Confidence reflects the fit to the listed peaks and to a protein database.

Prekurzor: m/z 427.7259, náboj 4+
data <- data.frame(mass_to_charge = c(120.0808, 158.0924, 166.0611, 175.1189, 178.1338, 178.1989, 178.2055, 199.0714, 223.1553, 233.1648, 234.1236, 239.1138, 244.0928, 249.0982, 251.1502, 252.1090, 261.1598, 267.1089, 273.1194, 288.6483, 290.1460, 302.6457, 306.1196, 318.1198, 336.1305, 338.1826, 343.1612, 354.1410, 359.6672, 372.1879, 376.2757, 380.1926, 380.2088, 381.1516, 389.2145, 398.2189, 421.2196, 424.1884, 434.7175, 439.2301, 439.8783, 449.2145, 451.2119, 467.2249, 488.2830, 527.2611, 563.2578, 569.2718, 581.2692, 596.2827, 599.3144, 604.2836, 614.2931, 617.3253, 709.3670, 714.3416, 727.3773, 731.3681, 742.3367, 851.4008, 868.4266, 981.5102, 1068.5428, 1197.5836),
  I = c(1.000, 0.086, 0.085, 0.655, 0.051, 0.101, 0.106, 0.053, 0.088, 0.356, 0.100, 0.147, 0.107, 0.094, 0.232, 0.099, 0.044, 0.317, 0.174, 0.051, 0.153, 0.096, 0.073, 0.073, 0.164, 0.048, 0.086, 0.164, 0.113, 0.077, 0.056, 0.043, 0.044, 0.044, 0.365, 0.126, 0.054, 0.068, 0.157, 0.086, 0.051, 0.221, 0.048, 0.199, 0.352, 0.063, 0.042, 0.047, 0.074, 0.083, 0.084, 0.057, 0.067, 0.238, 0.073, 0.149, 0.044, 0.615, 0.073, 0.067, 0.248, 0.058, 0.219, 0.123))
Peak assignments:
175.1189: y1 +R
290.1460: y2 +D
389.2145: y3 +V
488.2830: y4 +V
617.3253: y5 +E
731.3681: y6 +N
868.4266: y7 +H
434.7175: y7(2+)
981.5102: y8 +I
1068.5428: y9 +S
1197.5836: y10 +E
261.1598: b2 +LF
727.3773: b6
158.0924: y1-NH3
273.1194: y2-NH3
372.1879: y3-NH3
599.3144: y5-H2O
714.3416: y6-NH3
851.4008: y7-NH3
709.3670: b6-H2O
233.1648: a2
223.1553: internal LH-CO
239.1138: internal HE-CO
244.0928: internal NE
249.0982: internal HE-H2O
251.1502: internal LH
252.1090: internal HN
267.1089: internal HE
336.1305: internal HES-H2O
338.1826: internal SIH
343.1612: internal NEV
354.1410: internal HES
380.1926: internal LHE
381.1516: internal HNE
398.2189: internal FLH
467.2249: internal LHES
527.2611: internal FLHE
120.0808: imm. F
Best candidate: LFLHESIHNEVVDR - very high
PTMs: none; Precursor error: +0.3 ppm; Matched intensity: 79%; Cleavages seen: 11 of 13; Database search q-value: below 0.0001; From protein: Alpha-aminoadipic semialdehyde dehydrogenase (Aldh7a1, Q9DBF1); Position in protein: 336-349; Organism: Mus musculus; Observed mass: 1706.874 Da

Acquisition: Biological source: Mus musculus. Proteolysis: trypsin. Instrument: Orbitrap Fusion Lumos; fragmentation: HCD.